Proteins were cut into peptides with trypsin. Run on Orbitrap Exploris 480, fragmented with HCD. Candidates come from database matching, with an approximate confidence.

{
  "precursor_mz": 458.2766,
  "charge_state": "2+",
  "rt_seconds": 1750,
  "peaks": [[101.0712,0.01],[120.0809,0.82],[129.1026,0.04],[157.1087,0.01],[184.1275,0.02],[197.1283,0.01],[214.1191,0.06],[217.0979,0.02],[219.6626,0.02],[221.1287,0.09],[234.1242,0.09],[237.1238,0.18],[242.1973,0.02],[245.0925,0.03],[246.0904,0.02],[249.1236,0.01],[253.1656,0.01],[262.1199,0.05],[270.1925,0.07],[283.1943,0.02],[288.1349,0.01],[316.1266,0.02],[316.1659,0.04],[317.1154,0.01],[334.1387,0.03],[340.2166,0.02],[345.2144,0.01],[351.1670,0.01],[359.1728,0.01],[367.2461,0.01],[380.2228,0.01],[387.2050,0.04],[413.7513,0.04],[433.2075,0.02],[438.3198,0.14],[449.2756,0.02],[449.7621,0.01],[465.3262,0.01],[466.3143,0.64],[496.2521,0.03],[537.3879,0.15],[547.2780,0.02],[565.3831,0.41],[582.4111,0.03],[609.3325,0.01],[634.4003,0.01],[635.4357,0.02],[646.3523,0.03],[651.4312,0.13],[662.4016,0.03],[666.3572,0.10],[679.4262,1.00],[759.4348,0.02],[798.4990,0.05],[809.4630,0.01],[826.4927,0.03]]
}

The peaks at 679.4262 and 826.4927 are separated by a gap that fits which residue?
Measured gap 147.0665 versus residue mass 147.0684: a match to phenylalanine (F).

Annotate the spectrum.
120.0809 is Imm-F, 197.1283 is int. PV, 214.1191 is int. VN, 234.1242 is int. NF-CO, 237.1238 is y2, 242.1973 is a2, 253.1656 is b2-NH3, 262.1199 is int. NF, 270.1925 is b2, 283.1943 is b5++, 334.1387 is y3-NH3, 340.2166 is b6++, 351.1670 is y3, 367.2461 is b3, 413.7513 is b7++, 433.2075 is y4-NH3, 438.3198 is a4, 449.7621 is parent-NH3++, 466.3143 is b4, 537.3879 is a5, 565.3831 is b5, 646.3523 is y6, 651.4312 is a6, 662.4016 is b6-NH3, 679.4262 is b6, 759.4348 is y7, 798.4990 is a7, 809.4630 is b7-NH3, 826.4927 is b7

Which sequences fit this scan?
RLPVVNFA
Chance of being right: 0.99

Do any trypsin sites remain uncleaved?
Yes; the enzyme missed 1, after R1.

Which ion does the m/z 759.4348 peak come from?
It is y7 at m/z 759.4348: the last 7 residues (LPVVNFA), charge 1+.

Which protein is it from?
Pyridoxal 5'-phosphate synthase subunit PdxS (pdxS, Q6M115, Methanococcus maripaludis), residues 209 to 216.

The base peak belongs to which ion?
m/z 679.4262 is identified as b6, representing the first 6 residues (RLPVVN), charge 1+.